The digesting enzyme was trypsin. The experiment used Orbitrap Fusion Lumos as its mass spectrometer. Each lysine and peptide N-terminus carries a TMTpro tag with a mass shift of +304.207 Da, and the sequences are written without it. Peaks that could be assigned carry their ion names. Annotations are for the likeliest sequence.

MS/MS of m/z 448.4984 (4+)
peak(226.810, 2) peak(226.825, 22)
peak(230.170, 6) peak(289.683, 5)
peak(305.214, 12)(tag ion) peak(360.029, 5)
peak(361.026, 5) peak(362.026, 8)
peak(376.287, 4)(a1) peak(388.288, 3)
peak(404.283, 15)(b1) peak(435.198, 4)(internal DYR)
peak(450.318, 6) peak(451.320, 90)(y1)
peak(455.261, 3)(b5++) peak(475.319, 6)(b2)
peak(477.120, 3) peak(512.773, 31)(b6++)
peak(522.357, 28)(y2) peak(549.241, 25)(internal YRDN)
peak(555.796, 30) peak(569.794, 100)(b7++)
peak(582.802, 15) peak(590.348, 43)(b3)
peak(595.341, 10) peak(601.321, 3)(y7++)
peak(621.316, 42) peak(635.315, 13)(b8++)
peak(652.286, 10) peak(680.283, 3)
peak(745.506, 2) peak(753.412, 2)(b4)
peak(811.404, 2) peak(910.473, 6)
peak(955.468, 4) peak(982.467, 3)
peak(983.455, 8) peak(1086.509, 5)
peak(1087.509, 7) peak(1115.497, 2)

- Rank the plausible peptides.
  {"VADYRDNMAK": "99%"}

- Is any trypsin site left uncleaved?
  n = 1; after R5.